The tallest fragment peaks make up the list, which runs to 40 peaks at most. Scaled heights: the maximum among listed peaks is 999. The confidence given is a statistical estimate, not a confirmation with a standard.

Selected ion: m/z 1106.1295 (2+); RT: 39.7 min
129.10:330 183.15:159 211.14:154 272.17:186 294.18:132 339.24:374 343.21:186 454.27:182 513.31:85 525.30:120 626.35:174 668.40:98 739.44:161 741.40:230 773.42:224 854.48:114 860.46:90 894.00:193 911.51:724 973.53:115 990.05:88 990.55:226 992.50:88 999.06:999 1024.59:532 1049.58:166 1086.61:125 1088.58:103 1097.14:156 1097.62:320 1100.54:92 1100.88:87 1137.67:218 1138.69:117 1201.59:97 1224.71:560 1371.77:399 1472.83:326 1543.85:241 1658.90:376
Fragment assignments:
mz,ion
272.17,y2+ +PR
343.21,y3+ +A
513.31,y5+ +GI
741.40,y7+ +NN
854.48,y8+ +L
911.51,y9+ +G
1024.59,y10+ +L
1137.67,y11+ +I
1224.71,y12+ +S
1371.77,y13+ +F
1472.83,y14+ +T
1543.85,y15+ +A
1658.90,y16+ +D
894.00,y17++ +K
999.06,y19++ +PL
1049.58,y20++ +T
668.40,b6+
739.44,b7+ +A
990.05,y19-H2O++
990.55,y19-NH3++
294.18,b3-H2O+
1097.62,parent-NH3++
183.15,internal PL-CO
211.14,internal PL
339.24,internal PLK
454.27,internal PLKD
525.30,internal PLKDA
626.35,internal PLKDAT
Matches:
* ITPLKDATFSILGLNNGIAPR (0.99)
PTMs: none
Molecular formula: C100H167N27O29
Calculated monoisotopic mass: 2210.2423 Da
Matched intensity: 83%
Source protein: Aconitate hydratase (Amuc_0904, B2UQK1)
Taxon: Akkermansia muciniphila
Neutral mass: 2210.244 Da
Order taken from the database: P3-L4, G17-I18, P20-R21

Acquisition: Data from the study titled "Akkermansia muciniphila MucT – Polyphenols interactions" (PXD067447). Sample from Akkermansia muciniphila ATCC BAA-835. Conditions of this sample: strain: MucT (ATCC BAA-835); material: cells; medium: basal medium; treatment: vehicle control; time: 21 h. The proteins underwent trypsin digestion. Spectra from Orbitrap Exploris 480, fragmentation method HCD.